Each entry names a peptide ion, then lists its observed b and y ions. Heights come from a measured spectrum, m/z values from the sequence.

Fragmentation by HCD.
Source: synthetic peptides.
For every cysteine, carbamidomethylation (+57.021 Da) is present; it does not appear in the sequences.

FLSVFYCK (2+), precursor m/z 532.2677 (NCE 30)
147.113 18% y1
261.160 37% b2
307.143 14% y2
348.192 9% b3
447.260 2% b4
470.207 16% y3
617.275 26% y4
716.344 15% y5
803.376 100% y6
916.460 10% y7

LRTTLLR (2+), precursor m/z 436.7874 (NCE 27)
175.119 100% y1
270.192 19% b2
288.203 7% y2
371.240 2% b3
380.245 15% y6++
401.287 7% y3
472.288 9% b4
502.335 19% y4
585.372 73% b5
603.382 92% y5
698.456 91% b6

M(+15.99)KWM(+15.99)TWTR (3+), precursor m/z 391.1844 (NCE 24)
175.119 21% y1
231.627 5% y3++
276.138 8% b2
276.167 100% y2
282.150 3% y4++
305.130 4% b4++
355.668 2% y5++
448.708 2% y6++
462.217 6% b3
462.246 70% y3
512.755 16% y7++
563.294 39% y4
609.252 3% b4
710.329 3% y5
896.408 2% y6

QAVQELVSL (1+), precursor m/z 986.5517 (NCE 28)
200.103 12% b2
219.134 5% y2
299.171 45% b3
427.230 23% b4
431.286 3% y4
556.273 63% b5
669.357 100% b6
688.388 10% y6
768.425 55% b7
855.457 17% b8

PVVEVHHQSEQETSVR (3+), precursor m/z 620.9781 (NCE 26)
175.119 2% y1
197.128 19% b2
296.197 6% b3
361.219 1% y3
399.716 2% b7++
425.239 4% b4
462.267 3% y4
463.746 5% b8++
507.262 2% b9++
524.308 2% b5
532.254 1% y9++
571.783 4% b10++
591.310 3% y5
600.784 13% y10++
635.812 2% b11++
661.367 4% b6
669.313 9% y11++
700.334 3% b12++
718.847 11% y12++
719.368 12% y6
783.369 19% y13++
798.426 2% b7
832.903 100% y14++
848.411 2% y7
882.437 20% y15++
935.443 10% y8
1063.501 5% y9
1200.560 3% y10

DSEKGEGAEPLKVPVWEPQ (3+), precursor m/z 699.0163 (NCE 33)
147.076 23% y1
203.066 1% b2
244.129 100% y2
332.109 1% b3
373.172 1% y3
460.204 1% b4
500.715 1% b10++
517.225 1% b5
559.251 1% y4
646.268 3% b6
670.838 2% b13++
703.289 1% b7
719.365 1% b14++
755.372 1% y6
768.899 1% b15++
774.326 2% b8
861.938 1% b16++
882.470 1% y16++
903.369 5% b9
926.460 3% b17++
1000.422 1% b10
1113.506 2% b11
1241.601 1% b12
1340.669 1% b13

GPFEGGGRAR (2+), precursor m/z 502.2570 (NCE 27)
155.081 58% b2
175.119 100% y1
287.164 78% y6++
302.150 31% b3
425.220 24% y8++
431.193 26% b4
473.746 27% y9++
573.322 91% y6
702.364 27% y7
758.358 22% b8
829.395 31% b9
849.433 23% y8

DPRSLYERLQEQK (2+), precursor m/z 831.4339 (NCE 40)
147.113 8% y1
213.087 1% b2
275.171 3% y2
404.214 2% y3
532.273 2% y4
645.357 4% y5
725.394 3% y11++
773.920 100% y12++
801.458 4% y6
930.500 2% y7
1093.564 4% y8
1206.648 2% y9
1293.680 7% y10